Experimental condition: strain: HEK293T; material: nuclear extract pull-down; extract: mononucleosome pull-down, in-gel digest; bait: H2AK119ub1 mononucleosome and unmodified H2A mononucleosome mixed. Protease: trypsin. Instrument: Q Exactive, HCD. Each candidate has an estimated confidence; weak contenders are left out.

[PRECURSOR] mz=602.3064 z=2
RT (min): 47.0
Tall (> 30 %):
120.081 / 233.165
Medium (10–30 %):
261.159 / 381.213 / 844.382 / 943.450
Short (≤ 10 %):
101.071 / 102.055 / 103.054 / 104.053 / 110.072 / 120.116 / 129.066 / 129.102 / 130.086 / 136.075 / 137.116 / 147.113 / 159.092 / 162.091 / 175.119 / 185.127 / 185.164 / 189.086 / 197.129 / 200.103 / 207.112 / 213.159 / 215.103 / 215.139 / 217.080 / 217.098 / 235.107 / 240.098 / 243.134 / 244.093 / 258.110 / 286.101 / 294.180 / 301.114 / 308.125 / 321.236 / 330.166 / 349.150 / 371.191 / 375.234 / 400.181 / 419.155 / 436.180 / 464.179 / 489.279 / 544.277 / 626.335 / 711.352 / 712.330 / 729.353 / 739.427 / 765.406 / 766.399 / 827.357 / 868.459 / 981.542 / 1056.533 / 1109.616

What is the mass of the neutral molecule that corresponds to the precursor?
Taking the proton mass 1.00728 off the m/z and then multiplying by 2 gives 1202.598 Da.

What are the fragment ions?
120.081 -> F immonium | 233.165 -> a2 | 261.159 -> b2 | 943.450 -> y8 | 844.382 -> y7 | 381.213 -> y3 | 207.112 -> int(SF-CO) | 729.353 -> y6 | 712.330 -> y6-NH3 | 147.113 -> y1 | 129.102 -> y1-H2O | 294.180 -> y2 | 185.164 -> int(LV-CO) | 301.114 -> int(DQG) | 136.075 -> Y immonium | 101.071 -> Q immonium | 235.107 -> int(SF) | 130.086 -> y1-NH3 | 244.093 -> int(DQ) | 544.277 -> y4 | 1056.533 -> y9 | 436.180 -> int(QGYS) | 213.159 -> int(LV) | 349.150 -> int(QGY) | 464.179 -> int(DQGY) | 217.098 -> int(SF-H2O) | 827.357 -> y7-NH3 | 215.103 -> int(VD) | 400.181 -> int(VDQG) | 308.125 -> int(GYS)

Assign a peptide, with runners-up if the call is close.
FLVDQGYSFK
Certainty: very strong, 99%
Close rivals: none in contention

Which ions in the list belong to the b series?
b2.

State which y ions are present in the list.
y1, y2, y3, y4, y6, y7, y8 and y9.

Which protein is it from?
General transcription and DNA repair factor IIH helicase/translocase subunit XPB (ERCC3, P19447), residues 679 to 688.

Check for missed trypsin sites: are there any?
There are none.